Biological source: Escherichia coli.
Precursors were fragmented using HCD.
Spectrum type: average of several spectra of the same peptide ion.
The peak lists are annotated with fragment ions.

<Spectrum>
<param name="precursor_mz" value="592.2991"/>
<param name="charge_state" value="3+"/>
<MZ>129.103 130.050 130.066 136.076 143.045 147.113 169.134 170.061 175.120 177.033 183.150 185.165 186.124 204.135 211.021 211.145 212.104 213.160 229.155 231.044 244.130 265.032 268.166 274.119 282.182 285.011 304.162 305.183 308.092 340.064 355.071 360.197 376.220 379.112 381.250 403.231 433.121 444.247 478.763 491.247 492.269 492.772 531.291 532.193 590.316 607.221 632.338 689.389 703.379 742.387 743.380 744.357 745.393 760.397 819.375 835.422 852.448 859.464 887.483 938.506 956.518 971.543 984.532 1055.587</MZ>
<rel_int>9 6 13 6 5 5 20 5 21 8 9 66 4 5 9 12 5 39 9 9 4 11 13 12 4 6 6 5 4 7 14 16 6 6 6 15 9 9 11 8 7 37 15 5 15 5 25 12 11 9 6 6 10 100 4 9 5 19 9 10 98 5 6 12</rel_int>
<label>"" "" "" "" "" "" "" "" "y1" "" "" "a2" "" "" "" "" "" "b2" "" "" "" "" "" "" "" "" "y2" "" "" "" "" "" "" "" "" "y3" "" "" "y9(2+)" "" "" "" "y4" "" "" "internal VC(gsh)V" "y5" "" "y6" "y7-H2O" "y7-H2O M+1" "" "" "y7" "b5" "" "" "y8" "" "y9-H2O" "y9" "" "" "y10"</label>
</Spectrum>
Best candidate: VLVC(gsh)VPVGATQVER, probability 99%
Calculated monoisotopic mass: 1773.8753 Da
Intensity explained: 54%
Protein match: Cell shape-determining protein MreB (mreB, P0A9X4)